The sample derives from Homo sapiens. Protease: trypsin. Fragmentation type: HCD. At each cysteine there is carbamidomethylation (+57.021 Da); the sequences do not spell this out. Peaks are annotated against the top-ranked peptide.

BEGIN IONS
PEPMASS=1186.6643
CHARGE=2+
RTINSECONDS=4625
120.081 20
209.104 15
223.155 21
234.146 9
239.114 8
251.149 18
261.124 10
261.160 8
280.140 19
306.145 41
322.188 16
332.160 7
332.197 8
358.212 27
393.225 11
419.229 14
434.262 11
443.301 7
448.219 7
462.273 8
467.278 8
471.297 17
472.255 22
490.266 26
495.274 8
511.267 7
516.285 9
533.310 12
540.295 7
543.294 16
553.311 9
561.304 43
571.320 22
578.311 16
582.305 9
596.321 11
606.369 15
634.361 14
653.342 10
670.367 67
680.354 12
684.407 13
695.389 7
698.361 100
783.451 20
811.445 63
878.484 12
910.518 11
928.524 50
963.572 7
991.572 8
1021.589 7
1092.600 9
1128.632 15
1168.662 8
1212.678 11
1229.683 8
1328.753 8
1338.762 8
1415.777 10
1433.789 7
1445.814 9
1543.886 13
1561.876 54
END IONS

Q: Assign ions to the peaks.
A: 698.36 = b7 | 670.37 = a7 | 811.45 = b8 | 1561.88 = y13 | 928.52 = y8 | 561.30 = b6 | 306.15 = b3 | 358.21 = int. PLF | 490.27 = b5 | 472.26 = b5-H2O | 571.32 = y5 | 223.16 = int. HI-CO | 120.08 = imm F | 783.45 = a8 | 280.14 = int. AAH | 251.15 = int. HI | 471.30 = int. IPLF | 322.19 = int. AHI | 543.29 = b6-H2O | 209.10 = int. AH | 634.36 = int. PLFLY | 419.23 = b4 | 684.41 = y6 | 533.31 = a6 | 680.35 = b7-H2O | 910.52 = y8-H2O | 393.23 = int. LAAH | 596.32 = int. PFLHT | 434.26 = y4 | 261.12 = int. YP | 553.31 = y5-H2O | 234.15 = y2 | 1168.66 = b11 | 261.16 = int. FL | 495.27 = int. PFLH | 239.11 = int. HT | 332.20 = int. AFL | 462.27 = a5 | 695.39 = int. PFLHTV | 1021.59 = b10

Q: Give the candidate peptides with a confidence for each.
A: SAFLAAHIPLFLYPFLHTVSK (almost certain)